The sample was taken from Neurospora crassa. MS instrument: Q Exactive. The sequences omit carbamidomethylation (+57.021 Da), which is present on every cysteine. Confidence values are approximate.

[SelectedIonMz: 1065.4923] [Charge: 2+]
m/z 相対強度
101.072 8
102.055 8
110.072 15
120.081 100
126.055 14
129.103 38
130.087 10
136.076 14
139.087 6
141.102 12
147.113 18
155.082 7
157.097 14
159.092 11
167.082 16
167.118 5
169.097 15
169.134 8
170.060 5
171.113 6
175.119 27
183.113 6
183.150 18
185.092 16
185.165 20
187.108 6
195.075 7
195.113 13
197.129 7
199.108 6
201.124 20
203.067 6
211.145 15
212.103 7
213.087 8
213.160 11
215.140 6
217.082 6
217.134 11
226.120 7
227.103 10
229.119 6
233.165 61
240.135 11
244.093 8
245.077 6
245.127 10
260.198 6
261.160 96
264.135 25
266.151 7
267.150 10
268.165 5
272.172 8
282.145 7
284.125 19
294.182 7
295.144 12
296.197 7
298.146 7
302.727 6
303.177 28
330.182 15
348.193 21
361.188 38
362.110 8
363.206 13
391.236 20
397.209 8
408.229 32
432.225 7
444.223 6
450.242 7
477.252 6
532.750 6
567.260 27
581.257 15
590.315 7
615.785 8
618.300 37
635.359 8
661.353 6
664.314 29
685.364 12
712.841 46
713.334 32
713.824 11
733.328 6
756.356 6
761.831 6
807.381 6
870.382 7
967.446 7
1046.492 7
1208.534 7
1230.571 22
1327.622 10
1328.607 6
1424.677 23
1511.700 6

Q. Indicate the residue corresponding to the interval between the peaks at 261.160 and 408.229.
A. Observed difference: 147.069. Matching residue: phenylalanine (F). Residue mass: 147.068.

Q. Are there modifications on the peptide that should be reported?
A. Yes, it bears phosphorylation on S9.

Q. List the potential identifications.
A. LFFISPPPS(+79.97)PPHDWEQR [99%]

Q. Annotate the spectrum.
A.
101.072,imm. Q
102.055,imm. E
110.072,imm. H
120.081,imm. F
157.097,internal SP-CO
159.092,imm. W
167.082,internal SP-H2O
167.118,internal PP-CO
175.119,y1
183.113,internal IS-H2O
185.092,internal SP
195.113,internal PP
201.124,internal IS
233.165,a2
261.160,b2
264.135,internal SPP-H2O
267.150,internal FF-CO
282.145,internal SPP
295.144,internal FF
303.177,y2
330.182,internal FIS-H2O
348.193,internal FIS
362.110,internal PPS(+79.97)
408.229,b3
432.225,y3
532.750,y8++
567.260,y9-H3PO4++
615.785,y10-H3PO4++
618.300,y4
664.314,y11-H3PO4++
712.841,y12-H3PO4++
713.334,y12-H3PO4++ iso1
713.824,y12-H3PO4++ iso2
733.328,y5
756.356,y13-H3PO4++
761.831,y12++
870.382,y6
967.446,y7
1230.571,y10-H3PO4
1327.622,y11-H3PO4
1328.607,y11-H3PO4 iso1
1424.677,y12-H3PO4
1511.700,y13-H3PO4

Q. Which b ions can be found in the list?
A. b2 and b3.

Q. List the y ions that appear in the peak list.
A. y1, y2, y3, y4, y5, y6, y7, y8 and y12.

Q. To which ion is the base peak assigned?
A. The peak at m/z 120.081 is assigned to imm. F, which represents the immonium ion of phenylalanine.